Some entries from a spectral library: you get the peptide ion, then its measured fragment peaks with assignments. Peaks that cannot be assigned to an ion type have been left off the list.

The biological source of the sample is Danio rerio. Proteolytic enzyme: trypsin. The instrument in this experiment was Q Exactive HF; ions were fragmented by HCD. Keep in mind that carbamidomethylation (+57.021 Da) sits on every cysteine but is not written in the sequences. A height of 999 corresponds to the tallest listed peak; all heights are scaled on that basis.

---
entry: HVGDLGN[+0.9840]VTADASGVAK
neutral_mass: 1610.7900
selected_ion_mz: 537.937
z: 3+
mass_to_charge: [110.072,129.103,130.086,147.113,218.150,237.135,522.268,532.312,579.293,647.337,694.322,718.376,793.388,819.424]
h: [355,899,324,797,264,295,279,288,420,737,955,520,276,999]
label: ["immonium H","y1-H2O","y1-NH3","y1","y2","b2","b5","y6","b6","y7","b7","y8","b8","y9"]
Assignment confidence: confident, 99%

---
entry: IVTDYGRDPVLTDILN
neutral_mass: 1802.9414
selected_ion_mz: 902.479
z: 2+
mass_to_charge: [133.061,136.076,185.165,199.181,201.125,213.160,227.176,229.118,246.146,330.168,615.331,714.362,723.368,920.449,1017.495,1116.561,1195.647,1445.739,1558.798]
h: [297,999,795,518,350,722,557,443,527,501,343,401,501,321,439,843,363,992,349]
label: ["y1","immonium Y","a2","int. IL-CO","int. VT","b2","int. IL","y2-NH3","y2","int. LTD","b11++","b13-H2O++","b13++","b8","b9","b10","y11-NH3","b13","b14"]
Assignment confidence: confident, 99%

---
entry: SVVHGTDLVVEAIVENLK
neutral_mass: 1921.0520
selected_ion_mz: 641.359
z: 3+
mass_to_charge: [110.072,129.103,147.114,185.165,201.124,213.160,229.120,343.163,374.241,503.285,602.352,696.331,715.437,786.475,809.418,897.501,908.487,915.516,1014.588,1136.593,1207.647]
h: [188,217,224,943,212,578,322,115,198,274,587,267,408,441,900,183,999,442,181,112,133]
label: ["immonium H","y1-H2O","y1","int. LV-CO","int. DL-CO","int. LV","int. DL","int. VEN","y3","y4","y5","b7","y6","y7","b8","y8-H2O","b9","y8","y9","b11","b12"]
Assignment confidence: confident, 99%